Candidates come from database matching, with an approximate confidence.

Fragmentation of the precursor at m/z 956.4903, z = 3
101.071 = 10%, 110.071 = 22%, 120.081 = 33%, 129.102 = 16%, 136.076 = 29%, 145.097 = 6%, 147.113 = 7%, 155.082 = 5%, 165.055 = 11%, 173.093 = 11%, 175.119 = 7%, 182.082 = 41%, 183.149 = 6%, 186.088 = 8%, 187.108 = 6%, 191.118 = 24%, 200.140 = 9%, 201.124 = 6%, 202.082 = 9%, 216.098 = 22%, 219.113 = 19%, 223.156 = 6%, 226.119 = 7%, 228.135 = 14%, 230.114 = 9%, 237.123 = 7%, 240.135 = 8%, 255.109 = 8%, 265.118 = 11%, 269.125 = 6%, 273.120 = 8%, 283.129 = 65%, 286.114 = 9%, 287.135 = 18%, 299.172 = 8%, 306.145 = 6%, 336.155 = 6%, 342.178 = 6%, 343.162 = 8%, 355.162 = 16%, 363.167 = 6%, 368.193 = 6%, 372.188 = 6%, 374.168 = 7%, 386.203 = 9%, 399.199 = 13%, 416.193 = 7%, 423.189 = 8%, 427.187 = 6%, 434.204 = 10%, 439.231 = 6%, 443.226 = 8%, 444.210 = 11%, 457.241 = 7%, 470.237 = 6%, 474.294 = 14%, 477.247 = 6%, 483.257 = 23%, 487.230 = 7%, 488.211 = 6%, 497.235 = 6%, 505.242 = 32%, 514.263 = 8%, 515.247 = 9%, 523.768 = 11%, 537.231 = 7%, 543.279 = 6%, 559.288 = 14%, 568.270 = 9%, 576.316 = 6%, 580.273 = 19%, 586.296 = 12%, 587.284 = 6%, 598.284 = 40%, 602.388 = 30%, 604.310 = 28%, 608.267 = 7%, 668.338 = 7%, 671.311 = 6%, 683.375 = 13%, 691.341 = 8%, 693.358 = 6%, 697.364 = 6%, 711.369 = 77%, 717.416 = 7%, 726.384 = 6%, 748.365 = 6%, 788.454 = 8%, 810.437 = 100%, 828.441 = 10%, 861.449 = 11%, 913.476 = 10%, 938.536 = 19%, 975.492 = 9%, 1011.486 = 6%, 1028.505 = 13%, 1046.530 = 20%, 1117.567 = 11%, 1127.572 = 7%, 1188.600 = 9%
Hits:
1) AFSQAVSGLNAAATNLDVIGNNIANSATY - very likely
Modifications: none
Share of listed intensity explained: 44%
Bonds covered: 14 of 28
Order not fixed by the main ion series: A1-F2, T14-A27
Marked peaks: 283.129 (y2), 182.082 (y1), 120.081 (imm(F)), 505.242 (b5), 136.076 (imm(Y)), 604.310 (b6), 191.118 (a2), 1046.530 (b11), 219.113 (b2), 287.135 (internal-SQA), 399.199 (internal-IGNN), 586.296 (b6-H2O), 1117.567 (b12), 265.118 (y2-H2O), 861.449 (b9), 444.210 (internal-TNLD), 434.204 (b4), 101.071 (imm(Q)), 386.203 (internal-SQAV), 286.114 (internal-GNN), 975.492 (b10), 1188.600 (b13), 423.189 (y4-H2O), 255.109 (internal-ANS-H2O), 343.162 (internal-NLD), 299.172 (internal-QAV), 691.341 (b7), 273.120 (internal-ANS), 608.267 (y6-H2O), 374.168 (internal-NSAT), 416.193 (b4-H2O), 537.231 (y5-H2O), 487.230 (b5-H2O), 488.211 (b5-NH3), 306.145 (b3), 372.188 (internal-SGLN), 477.247 (a5), 748.365 (b8), 269.125 (internal-SQA-H2O), 363.167 (internal-FSQ), 342.178 (internal-NNI), 336.155 (y3-H2O), 576.316 (a6), 587.284 (b6-NH3)

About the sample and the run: The digest was prepared with trypsin. The peptide ions were fragmented by HCD.